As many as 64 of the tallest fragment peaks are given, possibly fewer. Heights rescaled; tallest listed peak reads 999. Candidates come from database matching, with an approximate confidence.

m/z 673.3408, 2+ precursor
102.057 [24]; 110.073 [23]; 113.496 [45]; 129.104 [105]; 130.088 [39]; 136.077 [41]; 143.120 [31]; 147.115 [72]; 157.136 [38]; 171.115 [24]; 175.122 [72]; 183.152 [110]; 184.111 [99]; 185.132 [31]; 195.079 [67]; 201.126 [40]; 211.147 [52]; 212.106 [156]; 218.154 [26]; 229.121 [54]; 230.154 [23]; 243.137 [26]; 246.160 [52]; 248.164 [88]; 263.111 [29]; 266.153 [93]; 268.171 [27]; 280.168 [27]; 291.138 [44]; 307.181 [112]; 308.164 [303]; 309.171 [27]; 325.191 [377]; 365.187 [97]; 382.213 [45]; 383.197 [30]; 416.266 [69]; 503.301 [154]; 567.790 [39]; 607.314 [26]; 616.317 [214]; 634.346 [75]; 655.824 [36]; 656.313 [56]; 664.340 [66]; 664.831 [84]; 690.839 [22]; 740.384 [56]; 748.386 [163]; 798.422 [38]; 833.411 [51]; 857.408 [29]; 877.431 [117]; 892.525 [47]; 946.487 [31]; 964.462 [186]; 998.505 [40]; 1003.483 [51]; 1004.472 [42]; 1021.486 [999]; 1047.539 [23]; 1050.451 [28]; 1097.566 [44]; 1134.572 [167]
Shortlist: {"NPIGSENMSGLAR": 0.99}
Theoretical neutral mass: 1344.6456 Da; Precursor mass error: +15.9 ppm; Explained intensity: 75%; Cleavages seen: 11 of 12; Neutral mass: 1344.667 Da
Assigned peaks: 102.057: imm. E, 143.120: int(IG-CO), 157.136: int(LA-CO), 171.115: int(IG), 175.122: y_1, 183.152: int(PI-CO), 184.111: a_2, 185.132: int(LA), 195.079: b_2-NH3, 211.147: int(PI), 212.106: b_2, 246.160: y_2, 268.171: int(PIG), 307.181: b_3-H2O, 308.164: b_3-NH3, 325.191: b_3, 365.187: b_4-NH3, 382.213: b_4, 416.266: y_4, 503.301: y_5, 567.790: y_11++, 607.314: y_12-H2O++, 616.317: y_12++, 634.346: y_6, 664.340: parent-H2O++, 664.831: parent-NH3++, 748.386: y_7, 877.431: y_8, 964.462: y_9, 1003.483: y_10-H2O, 1021.486: y_10, 1134.572: y_11

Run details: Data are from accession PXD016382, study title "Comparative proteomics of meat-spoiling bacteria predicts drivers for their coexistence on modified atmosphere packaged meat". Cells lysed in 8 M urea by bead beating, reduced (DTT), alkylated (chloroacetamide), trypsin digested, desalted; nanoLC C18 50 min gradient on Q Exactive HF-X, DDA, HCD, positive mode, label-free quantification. Enzyme used for proteolysis: trypsin. Note that the data were acquired on Q Exactive HF-X with HCD fragmentation.